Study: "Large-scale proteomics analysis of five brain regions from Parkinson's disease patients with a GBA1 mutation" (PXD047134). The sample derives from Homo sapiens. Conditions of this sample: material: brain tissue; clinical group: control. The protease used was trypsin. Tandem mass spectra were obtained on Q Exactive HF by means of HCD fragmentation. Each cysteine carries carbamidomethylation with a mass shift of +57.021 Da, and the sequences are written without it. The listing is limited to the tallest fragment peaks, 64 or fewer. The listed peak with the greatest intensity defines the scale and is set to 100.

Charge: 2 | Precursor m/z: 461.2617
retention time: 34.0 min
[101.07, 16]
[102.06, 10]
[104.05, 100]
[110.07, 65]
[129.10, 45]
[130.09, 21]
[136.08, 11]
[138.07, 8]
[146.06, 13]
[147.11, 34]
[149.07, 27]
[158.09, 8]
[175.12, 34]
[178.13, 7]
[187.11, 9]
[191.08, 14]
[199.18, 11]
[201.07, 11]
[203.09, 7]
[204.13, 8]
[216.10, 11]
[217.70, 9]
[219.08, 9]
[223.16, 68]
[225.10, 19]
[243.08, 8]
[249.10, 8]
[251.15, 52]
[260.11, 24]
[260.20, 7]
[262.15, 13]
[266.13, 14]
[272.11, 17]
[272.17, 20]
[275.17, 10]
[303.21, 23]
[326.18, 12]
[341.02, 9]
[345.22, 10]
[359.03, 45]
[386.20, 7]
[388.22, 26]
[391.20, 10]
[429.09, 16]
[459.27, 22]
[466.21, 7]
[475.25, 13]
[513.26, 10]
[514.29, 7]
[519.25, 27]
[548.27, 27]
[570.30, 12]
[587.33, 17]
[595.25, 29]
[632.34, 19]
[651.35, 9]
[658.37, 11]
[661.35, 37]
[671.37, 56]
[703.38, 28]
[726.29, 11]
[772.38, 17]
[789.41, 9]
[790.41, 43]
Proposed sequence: HLPVSPSGK
Estimated confidence: 0.99
Elemental formula: C41H68N12O12
Monoisotopic mass: 920.5080 Da
Mass error: +1.0 ppm
Intensity explained: 30%
Backbone bonds with an ion: 5 of 8
Taxon: Homo sapiens
Measured neutral mass: 920.509 Da
Order not shown by the fragments: H1-L2, P3-V4, P6-S7
Peaks accounted for:
110.07,imm H
129.10,y1-H2O
130.09,y1-NH3
147.11,y1
187.11,y2-NH3
204.13,y2
223.16,a2
251.15,b2
388.22,y4
475.25,y5
671.37,y7
Probable co-eluting peptide: HQEAEMAQNAVR, charge 3, m/z 461.89; its peaks: y1 175.12, b2 266.13, y3 345.22, y4 459.27, b4 466.21, y5 587.33, b5 595.25, b6 726.29, y7 789.41